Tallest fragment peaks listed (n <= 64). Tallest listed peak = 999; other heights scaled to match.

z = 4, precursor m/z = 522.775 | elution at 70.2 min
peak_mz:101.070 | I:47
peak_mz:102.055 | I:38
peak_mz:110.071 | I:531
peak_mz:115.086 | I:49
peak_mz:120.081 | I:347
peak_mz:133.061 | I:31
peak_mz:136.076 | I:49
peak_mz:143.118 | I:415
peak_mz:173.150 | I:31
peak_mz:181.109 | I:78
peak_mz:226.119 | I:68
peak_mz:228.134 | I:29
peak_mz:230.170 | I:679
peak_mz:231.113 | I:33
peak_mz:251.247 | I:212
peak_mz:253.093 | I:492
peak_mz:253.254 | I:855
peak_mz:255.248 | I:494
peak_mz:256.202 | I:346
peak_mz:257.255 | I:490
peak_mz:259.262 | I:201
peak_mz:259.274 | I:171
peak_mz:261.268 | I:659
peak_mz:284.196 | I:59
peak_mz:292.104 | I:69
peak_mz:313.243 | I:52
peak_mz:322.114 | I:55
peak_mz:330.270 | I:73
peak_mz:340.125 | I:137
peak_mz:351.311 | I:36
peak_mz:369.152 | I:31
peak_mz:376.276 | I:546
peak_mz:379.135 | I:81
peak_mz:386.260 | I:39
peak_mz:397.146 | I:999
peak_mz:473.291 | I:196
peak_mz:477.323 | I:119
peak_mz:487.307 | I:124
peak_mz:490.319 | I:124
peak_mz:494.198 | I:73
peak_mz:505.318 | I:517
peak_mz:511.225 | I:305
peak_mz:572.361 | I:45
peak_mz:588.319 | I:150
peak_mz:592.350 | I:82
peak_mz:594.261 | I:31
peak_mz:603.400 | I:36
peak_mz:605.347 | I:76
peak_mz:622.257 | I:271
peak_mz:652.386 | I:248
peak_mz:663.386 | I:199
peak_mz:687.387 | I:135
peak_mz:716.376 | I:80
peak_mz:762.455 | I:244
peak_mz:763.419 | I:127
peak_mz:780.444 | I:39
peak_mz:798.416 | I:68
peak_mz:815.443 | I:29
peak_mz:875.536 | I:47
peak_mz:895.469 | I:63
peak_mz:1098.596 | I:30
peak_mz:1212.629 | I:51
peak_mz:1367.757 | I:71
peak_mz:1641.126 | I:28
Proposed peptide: HDSGPQVDK[TMT6plex]DQFEK[TMT6plex] - firm, 99%
Modifications: a TMT 6/10/11-plex tag on K9 and a TMT 6/10/11-plex tag on K14; Molecular formula: C85[13C]8H144N22[15N]2O30; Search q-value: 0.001; Source protein: Omega-crystallin (MGAL_10B023521, A0A8B6GKQ4); Residues: 334-347; Residues whose order the peaks leave open: H1-D2, D8-K9
Interpreted peaks:
ion	m/z
y1 +K[TMT6plex]	376.276
y2 +E	505.318
y3 +F	652.386
y4 +Q	780.444
y5 +D	895.469
y7 +DK[TMT6plex]	1367.757
b2 +HD	253.093
b3 +S	340.125
b4 +G	397.146
b5 +P	494.198
b6 +Q	622.257
y2-H2O	487.307
y4-NH3	763.419
b3-H2O	322.114
b4-H2O	379.135
a4	369.152
a6	594.261
int. VDK[TMT6plex]	572.361
int. DK[TMT6plex]D	588.319
int. VDK[TMT6plex]D	687.387
int. DK[TMT6plex]DQ	716.376
imm(Q)	101.070
imm(E)	102.055
imm(H)	110.071
imm(F)	120.081
tag ion	230.170

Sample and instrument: Taxon: Mytilus galloprovincialis. Recorded for this sample: run type: fraction series; material: hemocytes; tmt mix: 5 control and 5 Vibrio splendidus infected pools; fraction: high pH fraction 3. Digested with trypsin. The mass spectrometer was LTQ Orbitrap Elite.